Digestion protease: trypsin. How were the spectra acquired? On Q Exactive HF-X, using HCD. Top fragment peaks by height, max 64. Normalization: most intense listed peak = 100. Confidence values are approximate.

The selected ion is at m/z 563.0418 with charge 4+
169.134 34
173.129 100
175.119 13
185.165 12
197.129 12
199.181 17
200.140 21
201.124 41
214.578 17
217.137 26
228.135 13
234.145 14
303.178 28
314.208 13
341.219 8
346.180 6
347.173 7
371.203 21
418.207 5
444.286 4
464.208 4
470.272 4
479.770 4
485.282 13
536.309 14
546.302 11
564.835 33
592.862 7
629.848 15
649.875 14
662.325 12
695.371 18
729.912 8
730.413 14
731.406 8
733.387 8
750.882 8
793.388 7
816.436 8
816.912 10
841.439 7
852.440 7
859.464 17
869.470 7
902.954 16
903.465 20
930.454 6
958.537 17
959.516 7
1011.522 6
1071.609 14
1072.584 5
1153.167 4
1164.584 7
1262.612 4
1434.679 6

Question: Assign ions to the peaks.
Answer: 234.15 y2; 371.20 y3; 470.27 y4; 629.85 y10²⁺; 695.37 y11²⁺; 816.91 y13²⁺; 852.44 y14²⁺; 902.95 y15²⁺; 201.12 b2; 314.21 b3; 546.30 b5; 750.88 y12-NH3²⁺; 173.13 a2; 346.18 internal-LMT

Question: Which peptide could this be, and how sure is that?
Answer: {"TVLMTADQMLNRIEYVHSK": "secure, 99%"}

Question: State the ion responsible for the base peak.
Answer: The annotation at m/z 173.129 is a2, which stands for the first 2 residues (TV), charge 1+, minus CO.

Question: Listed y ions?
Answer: y2, y3, y4, y10, y11, y13, y14 and y15.